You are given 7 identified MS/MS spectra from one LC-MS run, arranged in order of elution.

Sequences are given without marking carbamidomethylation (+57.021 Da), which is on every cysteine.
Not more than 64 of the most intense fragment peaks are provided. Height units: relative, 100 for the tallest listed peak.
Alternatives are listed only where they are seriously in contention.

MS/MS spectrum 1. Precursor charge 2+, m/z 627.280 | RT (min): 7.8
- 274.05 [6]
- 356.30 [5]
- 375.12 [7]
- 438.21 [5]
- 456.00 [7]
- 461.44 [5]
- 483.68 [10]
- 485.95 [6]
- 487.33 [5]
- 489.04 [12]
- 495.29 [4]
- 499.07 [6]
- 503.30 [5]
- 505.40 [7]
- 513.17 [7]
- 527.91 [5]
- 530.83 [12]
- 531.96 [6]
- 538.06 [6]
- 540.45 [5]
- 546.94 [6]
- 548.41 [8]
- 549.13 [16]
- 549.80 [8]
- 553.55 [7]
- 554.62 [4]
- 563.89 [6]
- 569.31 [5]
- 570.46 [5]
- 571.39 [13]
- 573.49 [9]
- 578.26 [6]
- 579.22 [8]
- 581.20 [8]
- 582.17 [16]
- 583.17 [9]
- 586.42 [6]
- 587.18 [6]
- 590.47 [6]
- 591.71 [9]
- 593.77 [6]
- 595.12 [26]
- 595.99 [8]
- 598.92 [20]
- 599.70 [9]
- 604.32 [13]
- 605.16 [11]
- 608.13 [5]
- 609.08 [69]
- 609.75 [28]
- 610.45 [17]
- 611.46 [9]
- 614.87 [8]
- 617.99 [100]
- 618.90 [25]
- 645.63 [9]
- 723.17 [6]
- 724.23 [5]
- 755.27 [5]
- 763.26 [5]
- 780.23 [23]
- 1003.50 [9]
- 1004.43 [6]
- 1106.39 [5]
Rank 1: EASWGSFNAER
Confidence: 0.98
Alternatives: n/a
Molecular formula: C54H76N16O19 | Order not shown by the fragments: E1-S3, S6-F7, A9-R11
What each peak is: {"y3": 375.12, "y4": 489.04, "y6": 723.17, "y7": 780.23, "y8 2+": 483.68, "b5": 530.83, "y10-H2O": 1106.39, "b4-H2O": 456.00, "b5-H2O": 513.17, "b5 isotope": 531.96}

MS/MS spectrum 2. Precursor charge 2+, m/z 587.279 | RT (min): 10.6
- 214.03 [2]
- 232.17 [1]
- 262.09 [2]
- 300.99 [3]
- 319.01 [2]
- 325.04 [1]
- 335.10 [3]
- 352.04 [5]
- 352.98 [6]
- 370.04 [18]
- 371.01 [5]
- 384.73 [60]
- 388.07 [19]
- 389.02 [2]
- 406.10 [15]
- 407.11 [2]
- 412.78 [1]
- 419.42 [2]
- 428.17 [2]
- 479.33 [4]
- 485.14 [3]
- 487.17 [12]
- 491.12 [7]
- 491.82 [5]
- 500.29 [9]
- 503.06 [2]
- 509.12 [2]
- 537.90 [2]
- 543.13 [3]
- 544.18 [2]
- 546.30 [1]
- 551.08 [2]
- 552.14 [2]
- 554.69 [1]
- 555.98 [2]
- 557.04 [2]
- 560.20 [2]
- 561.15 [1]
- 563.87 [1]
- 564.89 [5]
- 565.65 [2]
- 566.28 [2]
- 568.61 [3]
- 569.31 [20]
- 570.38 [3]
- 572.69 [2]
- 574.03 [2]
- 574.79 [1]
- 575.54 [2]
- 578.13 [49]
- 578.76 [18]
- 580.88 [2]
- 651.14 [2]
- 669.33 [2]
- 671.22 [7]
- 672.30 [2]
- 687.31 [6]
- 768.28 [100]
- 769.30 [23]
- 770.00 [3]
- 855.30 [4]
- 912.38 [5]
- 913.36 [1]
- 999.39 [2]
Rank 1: SSSGSPPSPQSR
Confidence: 0.99
Alternatives: n/a
Molecular formula: C46H76N16O20 | Order not shown by the fragments: S3-G4, P7-S8, P9-R12
What each peak is: {"y4": 487.17, "y6": 671.22, "y7": 768.28, "y7 2+": 384.73, "y8": 855.30, "y10 2+": 500.29, "b5": 406.10, "b8": 687.31, "b4-H2O": 300.99, "b5-H2O": 388.07, "b6-H2O": 485.14, "b8-H2O": 669.33, "p-H2O 2+": 578.13, "b5-H2O isotope": 389.02, "b5 isotope": 407.11, "y6 isotope": 672.30, "y7 isotope": 769.30}

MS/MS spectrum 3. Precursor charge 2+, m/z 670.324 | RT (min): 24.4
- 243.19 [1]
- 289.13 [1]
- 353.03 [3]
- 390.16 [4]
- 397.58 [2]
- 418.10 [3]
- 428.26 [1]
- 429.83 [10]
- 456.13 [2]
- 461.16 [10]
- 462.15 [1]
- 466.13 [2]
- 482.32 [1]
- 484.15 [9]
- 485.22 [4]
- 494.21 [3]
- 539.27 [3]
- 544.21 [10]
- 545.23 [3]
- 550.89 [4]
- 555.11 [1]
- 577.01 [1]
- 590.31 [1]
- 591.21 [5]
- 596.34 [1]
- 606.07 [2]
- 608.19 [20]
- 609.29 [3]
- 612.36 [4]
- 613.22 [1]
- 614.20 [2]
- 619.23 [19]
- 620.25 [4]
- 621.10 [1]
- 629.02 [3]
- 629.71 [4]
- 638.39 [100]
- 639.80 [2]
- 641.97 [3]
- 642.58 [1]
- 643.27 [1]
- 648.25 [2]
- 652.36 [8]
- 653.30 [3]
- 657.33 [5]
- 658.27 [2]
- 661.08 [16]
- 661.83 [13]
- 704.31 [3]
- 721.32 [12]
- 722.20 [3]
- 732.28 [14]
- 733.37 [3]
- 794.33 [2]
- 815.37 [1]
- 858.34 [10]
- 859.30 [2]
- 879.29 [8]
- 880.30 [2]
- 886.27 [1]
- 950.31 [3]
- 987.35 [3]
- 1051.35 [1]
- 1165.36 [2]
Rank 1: [Gln->pyro-Glu]-QQLEHIM[Oxidation]ATNR
Confidence: 0.99
Alternatives: n/a
Molecular formula: C55H90N18O19S | Order not shown by the fragments: Q1-Q2, N10-R11
What each peak is: {"y2": 289.13, "y3": 390.16, "y4": 461.16, "y5": 608.19, "y6": 721.32, "y7": 858.34, "y7 2+": 429.83, "y8": 987.35, "y8 2+": 494.21, "y9 2+": 550.89, "b3": 353.03, "b5": 619.23, "b6": 732.28, "b7": 879.29, "b8": 950.31, "p-H2O 2+": 661.08, "y4 isotope": 462.15, "y5 isotope": 609.29, "b5 isotope": 620.25, "y6 isotope": 722.20, "b6 isotope": 733.37, "y7 isotope": 859.30, "b7 isotope": 880.30}

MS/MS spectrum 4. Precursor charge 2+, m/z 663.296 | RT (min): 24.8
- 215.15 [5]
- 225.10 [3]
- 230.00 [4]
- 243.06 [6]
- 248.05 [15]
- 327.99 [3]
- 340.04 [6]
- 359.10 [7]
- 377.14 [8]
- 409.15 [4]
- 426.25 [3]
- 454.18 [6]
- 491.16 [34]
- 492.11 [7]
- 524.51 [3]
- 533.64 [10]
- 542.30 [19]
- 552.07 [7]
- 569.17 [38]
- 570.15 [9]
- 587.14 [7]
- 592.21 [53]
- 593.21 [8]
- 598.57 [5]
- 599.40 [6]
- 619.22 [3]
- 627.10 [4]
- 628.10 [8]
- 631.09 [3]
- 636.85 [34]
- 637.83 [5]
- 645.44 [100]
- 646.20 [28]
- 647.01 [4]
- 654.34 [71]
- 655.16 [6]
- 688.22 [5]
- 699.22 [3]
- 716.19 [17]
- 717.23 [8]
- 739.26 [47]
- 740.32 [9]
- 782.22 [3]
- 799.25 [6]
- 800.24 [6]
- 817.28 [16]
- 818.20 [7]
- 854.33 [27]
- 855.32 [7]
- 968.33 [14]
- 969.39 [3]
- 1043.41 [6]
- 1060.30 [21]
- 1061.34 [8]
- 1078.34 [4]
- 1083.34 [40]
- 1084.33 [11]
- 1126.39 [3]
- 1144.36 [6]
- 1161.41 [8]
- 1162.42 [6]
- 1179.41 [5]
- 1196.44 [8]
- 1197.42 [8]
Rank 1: EIDNDFTNETK
Confidence: 0.99
Alternatives: n/a
Molecular formula: C55H84N14O24 | Order not shown by the fragments: T10-K11
What each peak is: {"y2": 248.05, "y3": 377.14, "y4": 491.16, "y5": 592.21, "y6": 739.26, "y7": 854.33, "y8": 968.33, "y9": 1083.34, "y9 2+": 542.30, "y10": 1196.44, "b2": 243.06, "b5": 587.14, "b9": 1078.34, "y2-H2O": 230.00, "y3-H2O": 359.10, "b2-H2O": 225.10, "b3-H2O": 340.04, "b4-H2O": 454.18, "b5-H2O": 569.17, "b6-H2O": 716.19, "b7-H2O": 817.28, "b9-H2O": 1060.30, "b10-H2O": 1161.41, "a2": 215.15, "p-H2O 2+": 654.34, "y4 isotope": 492.11, "y5 isotope": 593.21, "y6 isotope": 740.32, "y7 isotope": 855.32, "y8 isotope": 969.39, "y9 isotope": 1084.33, "y10 isotope": 1197.42}

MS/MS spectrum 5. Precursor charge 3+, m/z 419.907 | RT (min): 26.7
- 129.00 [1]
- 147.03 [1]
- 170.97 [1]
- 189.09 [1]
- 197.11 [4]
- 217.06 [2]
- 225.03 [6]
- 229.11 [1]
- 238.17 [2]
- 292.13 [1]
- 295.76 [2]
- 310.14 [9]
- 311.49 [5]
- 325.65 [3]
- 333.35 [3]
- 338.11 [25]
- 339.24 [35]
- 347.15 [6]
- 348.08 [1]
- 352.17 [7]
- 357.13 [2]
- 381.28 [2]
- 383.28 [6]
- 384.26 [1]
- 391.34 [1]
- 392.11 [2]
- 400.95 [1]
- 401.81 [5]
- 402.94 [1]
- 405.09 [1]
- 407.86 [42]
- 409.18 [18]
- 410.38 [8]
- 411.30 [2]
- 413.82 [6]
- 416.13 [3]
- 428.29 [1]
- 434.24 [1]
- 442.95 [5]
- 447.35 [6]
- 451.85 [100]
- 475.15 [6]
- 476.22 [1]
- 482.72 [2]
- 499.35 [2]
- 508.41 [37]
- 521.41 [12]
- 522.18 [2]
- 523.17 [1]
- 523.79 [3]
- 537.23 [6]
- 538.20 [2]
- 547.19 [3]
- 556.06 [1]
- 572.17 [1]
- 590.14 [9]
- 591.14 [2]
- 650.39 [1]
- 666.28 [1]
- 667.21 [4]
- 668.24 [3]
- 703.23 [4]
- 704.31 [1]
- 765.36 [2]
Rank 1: ELIAKLDQAEK
Confidence: 0.99
Alternatives: n/a
Molecular formula: C55H96N14O19 | Order not shown by the fragments: E1-L2, A9-K11
What each peak is: {"y3": 347.15, "y4": 475.15, "y5": 590.14, "y6": 703.23, "y6 2+": 352.17, "y7 2+": 416.13, "y8 2+": 451.85, "y9 2+": 508.41, "y9 3+": 339.24, "b2-H2O": 225.03, "b3-H2O": 338.11, "b4-H2O": 409.18, "b5-H2O": 537.23, "y4 isotope": 476.22, "b5-H2O isotope": 538.20, "y5 isotope": 591.14, "y6 isotope": 704.31}

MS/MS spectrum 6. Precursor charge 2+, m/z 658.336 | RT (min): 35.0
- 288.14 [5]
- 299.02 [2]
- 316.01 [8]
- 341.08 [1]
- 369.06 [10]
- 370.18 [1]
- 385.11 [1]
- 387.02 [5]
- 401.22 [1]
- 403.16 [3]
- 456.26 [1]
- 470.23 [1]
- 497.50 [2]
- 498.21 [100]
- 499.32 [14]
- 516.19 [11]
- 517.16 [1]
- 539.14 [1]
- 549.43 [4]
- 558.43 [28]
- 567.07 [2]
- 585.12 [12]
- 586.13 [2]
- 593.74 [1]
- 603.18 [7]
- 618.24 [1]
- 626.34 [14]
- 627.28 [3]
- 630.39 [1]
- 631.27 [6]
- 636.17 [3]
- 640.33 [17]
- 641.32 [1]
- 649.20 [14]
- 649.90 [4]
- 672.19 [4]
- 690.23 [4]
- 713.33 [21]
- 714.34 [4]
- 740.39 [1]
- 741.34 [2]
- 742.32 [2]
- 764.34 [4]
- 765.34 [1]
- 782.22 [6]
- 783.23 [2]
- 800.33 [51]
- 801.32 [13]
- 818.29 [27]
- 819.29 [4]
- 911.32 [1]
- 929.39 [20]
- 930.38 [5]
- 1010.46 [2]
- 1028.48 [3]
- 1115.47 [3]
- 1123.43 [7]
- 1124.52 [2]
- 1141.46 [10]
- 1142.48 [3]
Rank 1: EAWESSQPLLR
Confidence: 0.99
Alternatives: n/a
Molecular formula: C58H90N16O19 | Order not shown by the fragments: E1-A2
What each peak is: {"y2": 288.14, "y3": 401.22, "y4": 498.21, "y5": 626.34, "y6": 713.33, "y7": 800.33, "y8": 929.39, "y9": 1115.47, "y9 2+": 558.43, "b3": 387.02, "b4": 516.19, "b5": 603.18, "b6": 690.23, "b7": 818.29, "b9": 1028.48, "b10": 1141.46, "b3-H2O": 369.06, "b5-H2O": 585.12, "b6-H2O": 672.19, "b9-H2O": 1010.46, "b10-H2O": 1123.43, "p-H2O 2+": 649.20, "b3-H2O isotope": 370.18, "y4 isotope": 499.32, "b4 isotope": 517.16, "b5-H2O isotope": 586.13, "y5 isotope": 627.28, "y6 isotope": 714.34, "y7 isotope": 801.32, "b7 isotope": 819.29, "y8 isotope": 930.38, "b10 isotope": 1142.48}

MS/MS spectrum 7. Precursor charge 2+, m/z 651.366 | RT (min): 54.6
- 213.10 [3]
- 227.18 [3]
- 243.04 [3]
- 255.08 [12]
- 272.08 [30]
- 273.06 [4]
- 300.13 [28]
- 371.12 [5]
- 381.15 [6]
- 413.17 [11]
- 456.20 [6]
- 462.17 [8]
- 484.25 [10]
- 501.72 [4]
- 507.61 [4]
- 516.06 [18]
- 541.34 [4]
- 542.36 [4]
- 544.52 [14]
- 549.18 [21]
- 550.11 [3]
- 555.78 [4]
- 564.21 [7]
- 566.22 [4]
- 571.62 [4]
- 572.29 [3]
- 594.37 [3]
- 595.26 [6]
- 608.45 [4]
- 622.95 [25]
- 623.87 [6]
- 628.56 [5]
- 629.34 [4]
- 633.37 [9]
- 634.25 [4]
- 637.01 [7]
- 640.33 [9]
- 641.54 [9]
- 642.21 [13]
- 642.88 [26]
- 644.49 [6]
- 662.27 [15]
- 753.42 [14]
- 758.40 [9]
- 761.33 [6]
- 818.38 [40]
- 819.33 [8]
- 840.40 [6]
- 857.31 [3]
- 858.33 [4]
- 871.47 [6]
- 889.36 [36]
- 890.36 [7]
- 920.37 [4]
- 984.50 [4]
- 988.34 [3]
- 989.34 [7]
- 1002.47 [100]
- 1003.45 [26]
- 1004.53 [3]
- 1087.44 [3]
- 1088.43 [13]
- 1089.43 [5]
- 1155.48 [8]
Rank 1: WILAGVLSWEK
Confidence: 0.99
Alternatives: n/a
Molecular formula: C64H96N14O15 | Order not shown by the fragments: W1-I2, W9-E10
What each peak is: {"y3": 462.17, "y4": 549.18, "y5": 662.27, "y6": 761.33, "y6 2+": 381.15, "y7": 818.38, "y8": 889.36, "y9": 1002.47, "y9 2+": 501.72, "b2": 300.13, "b3": 413.17, "b4": 484.25, "b5": 541.34, "b6": 640.33, "b7": 753.42, "b8": 840.40, "b10": 1155.48, "y8-H2O": 871.47, "y9-H2O": 984.50, "a2": 272.08, "a4": 456.20, "p-H2O 2+": 642.21, "y4 isotope": 550.11, "y7 isotope": 819.33, "y8 isotope": 890.36, "y9 isotope": 1003.45}

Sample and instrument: Experimental condition: run type: standard; material: synthetic tryptic peptide pool. For these measurements the instrument was Orbitrap Fusion ETD and fragmentation was done by CID. Fragment masses are of low resolution, good to about 0.5 m/z. Source: synthetic peptides.